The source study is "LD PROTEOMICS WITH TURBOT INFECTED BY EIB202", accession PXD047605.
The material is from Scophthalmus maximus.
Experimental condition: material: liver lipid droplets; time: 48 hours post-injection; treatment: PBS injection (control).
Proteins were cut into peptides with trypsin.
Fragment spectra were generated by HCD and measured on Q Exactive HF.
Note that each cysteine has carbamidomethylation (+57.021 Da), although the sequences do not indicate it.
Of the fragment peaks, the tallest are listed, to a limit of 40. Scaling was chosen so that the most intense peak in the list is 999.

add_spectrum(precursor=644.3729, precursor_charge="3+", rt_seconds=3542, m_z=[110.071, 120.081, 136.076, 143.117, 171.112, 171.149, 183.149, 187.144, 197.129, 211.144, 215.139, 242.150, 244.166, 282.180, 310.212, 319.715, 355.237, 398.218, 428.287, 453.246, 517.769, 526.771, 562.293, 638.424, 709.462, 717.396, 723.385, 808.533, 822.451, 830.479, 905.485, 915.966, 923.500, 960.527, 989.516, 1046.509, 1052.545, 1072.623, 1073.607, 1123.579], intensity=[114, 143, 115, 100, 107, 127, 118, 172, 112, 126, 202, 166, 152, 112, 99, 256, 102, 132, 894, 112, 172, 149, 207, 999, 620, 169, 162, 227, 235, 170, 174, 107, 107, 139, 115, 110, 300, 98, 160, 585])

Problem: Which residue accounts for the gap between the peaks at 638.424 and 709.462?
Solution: Difference 71.038, in line with alanine (A) (residue mass 71.037).

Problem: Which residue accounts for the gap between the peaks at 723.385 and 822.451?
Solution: Here the gap is 99.066, a match for valine (V) with its residue mass of 99.068.

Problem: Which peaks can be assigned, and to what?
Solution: 428.287: y4, 638.424: y6, 319.715: y6++, 709.462: y7, 355.237: y7++, 808.533: y8, 398.218: b3, 723.385: b6, 822.451: b7, 923.500: b8, 1052.545: b9, 526.771: b9++, 1123.579: b10, 562.293: b10++, 905.485: b8-H2O, 453.246: b8-H2O++, 517.769: b9-H2O++, 143.117: AV-CO internal, 171.112: AV internal, 183.149: PI-CO internal, 197.129: PV internal, 211.144: PI internal, 242.150: AVA internal, 282.180: API internal, 110.071: H immonium, 120.081: F immonium

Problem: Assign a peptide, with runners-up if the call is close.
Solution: LFHPVEVTEAVAPIPLAK
P(correct): 0.99

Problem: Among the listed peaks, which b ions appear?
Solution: b3, b6, b7, b8, b9 and b10.

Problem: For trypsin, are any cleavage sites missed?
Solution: No, none.